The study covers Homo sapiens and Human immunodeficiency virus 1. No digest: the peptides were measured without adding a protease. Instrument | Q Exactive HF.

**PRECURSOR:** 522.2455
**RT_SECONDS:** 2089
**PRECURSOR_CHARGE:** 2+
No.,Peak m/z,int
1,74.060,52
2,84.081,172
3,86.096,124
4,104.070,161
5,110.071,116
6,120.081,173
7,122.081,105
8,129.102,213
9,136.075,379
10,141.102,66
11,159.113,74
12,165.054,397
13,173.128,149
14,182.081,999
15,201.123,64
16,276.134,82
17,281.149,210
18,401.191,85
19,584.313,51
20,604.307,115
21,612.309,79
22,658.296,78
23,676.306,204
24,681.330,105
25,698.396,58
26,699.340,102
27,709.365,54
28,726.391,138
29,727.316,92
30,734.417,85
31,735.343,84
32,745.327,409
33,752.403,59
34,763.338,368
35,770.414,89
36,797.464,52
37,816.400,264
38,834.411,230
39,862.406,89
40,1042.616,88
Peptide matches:
1. TVRDGM(ox)SVY - almost certain
Mods: oxidation on M6; Formula: C43H70N12O16S; Calculated monoisotopic mass: 1042.4753 Da; Precursor mass error: +1.1 ppm; Share of listed intensity explained: 54%; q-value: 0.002; Protein's organism: Homo sapiens; Residues the ladder does not order: T1-V2, R3-M6
Peak annotations:
y1 182.081
y2 281.149
b2 201.123
b6 676.306
b7 763.338
b8 862.406
b6-CH4SO 612.309
b6-H2O 658.296
b7-CH4SO 699.340
b7-H2O 745.327
a1 74.060
a2 173.128
a7 735.343
a8 834.411
immonium Y 136.075